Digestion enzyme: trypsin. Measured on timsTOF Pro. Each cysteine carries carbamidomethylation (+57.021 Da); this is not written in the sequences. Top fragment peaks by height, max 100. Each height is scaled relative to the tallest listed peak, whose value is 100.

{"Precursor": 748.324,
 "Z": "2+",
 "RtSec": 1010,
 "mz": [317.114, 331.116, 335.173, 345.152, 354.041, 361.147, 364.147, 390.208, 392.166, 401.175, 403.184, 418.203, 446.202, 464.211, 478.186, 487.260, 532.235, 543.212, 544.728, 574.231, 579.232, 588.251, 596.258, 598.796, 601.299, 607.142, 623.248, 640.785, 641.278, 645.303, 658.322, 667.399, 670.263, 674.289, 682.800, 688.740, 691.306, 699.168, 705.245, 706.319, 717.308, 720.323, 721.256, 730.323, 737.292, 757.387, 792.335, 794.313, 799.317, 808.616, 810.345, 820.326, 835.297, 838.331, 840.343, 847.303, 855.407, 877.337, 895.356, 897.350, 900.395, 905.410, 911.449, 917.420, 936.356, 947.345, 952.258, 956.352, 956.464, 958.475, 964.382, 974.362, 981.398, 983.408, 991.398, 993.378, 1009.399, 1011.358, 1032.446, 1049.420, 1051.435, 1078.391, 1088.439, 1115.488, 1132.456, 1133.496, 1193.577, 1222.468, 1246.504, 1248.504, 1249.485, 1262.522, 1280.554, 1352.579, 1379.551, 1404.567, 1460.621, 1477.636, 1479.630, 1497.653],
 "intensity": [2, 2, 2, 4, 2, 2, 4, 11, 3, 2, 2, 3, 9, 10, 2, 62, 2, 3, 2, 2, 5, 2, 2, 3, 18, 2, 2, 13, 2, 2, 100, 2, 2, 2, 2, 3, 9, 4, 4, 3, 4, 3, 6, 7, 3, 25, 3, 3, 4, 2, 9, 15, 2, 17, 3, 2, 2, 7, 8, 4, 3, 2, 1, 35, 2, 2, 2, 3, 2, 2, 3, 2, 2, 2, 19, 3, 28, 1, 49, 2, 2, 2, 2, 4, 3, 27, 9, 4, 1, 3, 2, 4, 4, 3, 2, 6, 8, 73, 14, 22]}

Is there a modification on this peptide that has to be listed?
No.

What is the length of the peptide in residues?
Its length is 15 residues.

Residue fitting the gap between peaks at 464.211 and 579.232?
The distance between the peaks is 115.021, which fits the residue mass of aspartate (D), 115.027.

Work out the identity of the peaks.
390.21 y4 | 487.26 y5 +P | 601.30 y6 +N | 658.32 y7 +G | 757.39 y8 +V | 917.42 y9 +C | 1032.45 y10 +D | 1133.50 y11 +T | 1280.55 y12 +F | 640.79 y12^2+ | 691.31 y13^2+ +T | 464.21 b5 | 579.23 b6 +D | 838.33 b8 +CV | 895.36 b9 +G | 1009.40 b10 +N | 900.40 y9-17 | 1115.49 y11-18 | 682.80 y13-17^2+ | 345.15 b4-18 | 446.20 b5-18 | 721.26 b7-18 | 820.33 b8-18 | 877.34 b9-18 | 991.40 b10-18 | 1088.44 b11-18 | 1246.50 b13-18 | 810.35 a8 | 981.40 a10 | 364.15 int(FTD)

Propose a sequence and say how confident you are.
GGTFTDCVGNPGTGR
Estimated probability: 0.99

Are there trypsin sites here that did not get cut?
Missed sites: 0.

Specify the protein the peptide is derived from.
5-oxoprolinase (PDIGIT_LOCUS8398, A0A9W4UF66), residues 18 to 32.

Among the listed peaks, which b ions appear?
b5, b6, b8, b9 and b10.

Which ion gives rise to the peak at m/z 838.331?
m/z 838.331 is labelled b8, which refers to the first 8 residues (GGTFTDCV), charge 1+.